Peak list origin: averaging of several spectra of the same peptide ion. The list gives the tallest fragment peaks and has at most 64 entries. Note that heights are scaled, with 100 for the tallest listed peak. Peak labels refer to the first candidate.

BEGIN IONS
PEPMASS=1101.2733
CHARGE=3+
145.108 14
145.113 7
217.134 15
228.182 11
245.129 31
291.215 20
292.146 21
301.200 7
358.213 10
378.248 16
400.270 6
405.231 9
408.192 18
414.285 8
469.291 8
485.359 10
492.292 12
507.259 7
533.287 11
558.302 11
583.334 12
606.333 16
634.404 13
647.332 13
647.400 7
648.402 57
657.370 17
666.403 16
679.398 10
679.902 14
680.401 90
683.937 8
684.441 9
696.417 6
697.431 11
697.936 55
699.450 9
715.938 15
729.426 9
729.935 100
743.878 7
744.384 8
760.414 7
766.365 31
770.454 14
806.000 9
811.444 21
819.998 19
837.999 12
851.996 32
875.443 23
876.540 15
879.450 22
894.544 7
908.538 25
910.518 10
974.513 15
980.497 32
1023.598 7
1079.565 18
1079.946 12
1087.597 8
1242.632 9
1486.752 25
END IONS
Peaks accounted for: intact tag (145.108) | internal PF-CO (217.134) | internal PF (245.129) | y1 (291.215) | b1 (292.146) | internal PFL (358.213) | y2 (378.248) | b2 (405.231) | internal PFY (408.192) | b3-CH4SO (469.291) | internal VIK[iTRAQ4plex] (485.359) | y3 (492.292) | internal PFYV (507.259) | b3 (533.287) | b4-CH4SO (583.334) | y4 (606.333) | b4 (647.332) | b9++ (680.401) | b5-CH4SO (696.417) | b10++ (729.935) | y11++ (743.878) | y11++ iso1 (744.384) | b5 (760.414) | y5 (766.365) | b6-CH4SO (811.444) | b12++ (851.996) | b6 (875.443) | y6 (879.450) | b13++ (908.538) | b7-CH4SO (910.518) | b7 (974.513) | y7 (980.497) | b8-CH4SO (1023.598) | y8 (1079.565) | parent-CH4SO+++ (1079.946) | b8 (1087.597) | y9 (1242.632) | y11 (1486.752)
Proposed sequence: [iTRAQ4plex]-M[Oxidation]LQNLDVIK[iTRAQ4plex]VPFLPFYVTLC[Carbamidomethyl]NNSK[iTRAQ4plex]
Probability: 99%
Other candidates: none close
Elemental formula: C144[13C]9H245N34[15N]3O39S2

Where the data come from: Sample from Plasmodium falciparum. Fragmentation: HCD.